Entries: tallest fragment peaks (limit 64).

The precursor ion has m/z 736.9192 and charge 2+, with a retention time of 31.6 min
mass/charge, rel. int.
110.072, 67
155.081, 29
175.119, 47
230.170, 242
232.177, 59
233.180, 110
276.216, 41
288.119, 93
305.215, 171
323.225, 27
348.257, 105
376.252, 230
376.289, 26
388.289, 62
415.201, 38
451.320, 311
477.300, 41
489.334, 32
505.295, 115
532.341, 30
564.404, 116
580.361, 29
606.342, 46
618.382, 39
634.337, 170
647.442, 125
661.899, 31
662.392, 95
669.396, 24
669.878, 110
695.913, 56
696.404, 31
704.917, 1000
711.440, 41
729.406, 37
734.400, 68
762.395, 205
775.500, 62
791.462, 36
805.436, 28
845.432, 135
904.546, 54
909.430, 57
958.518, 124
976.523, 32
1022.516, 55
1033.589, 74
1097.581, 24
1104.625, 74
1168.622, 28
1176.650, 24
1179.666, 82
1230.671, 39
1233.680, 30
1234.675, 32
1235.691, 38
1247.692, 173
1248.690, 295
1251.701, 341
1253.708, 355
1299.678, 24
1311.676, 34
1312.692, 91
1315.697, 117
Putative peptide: [+304.2071]-AEEQM[+15.9949]LK[+304.2071]
Estimated probability: 0.99
Formula: C51[13C]14H111N11[15N]4O20S
Calculated monoisotopic mass: 1471.8202 Da
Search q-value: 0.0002
From protein: Eukaryotic translation initiation factor 3 subunit A (EIF3A, Q14152)
Observed mass: 1471.824 Da
Assignments:
704.92,p-CH4SO++
451.32,y1
376.25,b1
762.40,b4
305.22,whole tag
634.34,b3
845.43,b5-CH4SO
647.44,y3-CH4SO
958.52,b6-CH4SO
564.40,y2
505.30,b2
348.26,a1
1033.59,y6-CH4SO
734.40,a4
775.50,y4-CH4SO
909.43,b5
1022.52,b6
904.55,y5-CH4SO
606.34,a3
711.44,y3
477.30,a2
1097.58,y6

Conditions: Conditions of this sample: organism: Homo sapiens; influenza A virus; strain: A549; material: cells; fraction: F14. Enzyme used for proteolysis: trypsin. Fragmentation mode: HCD.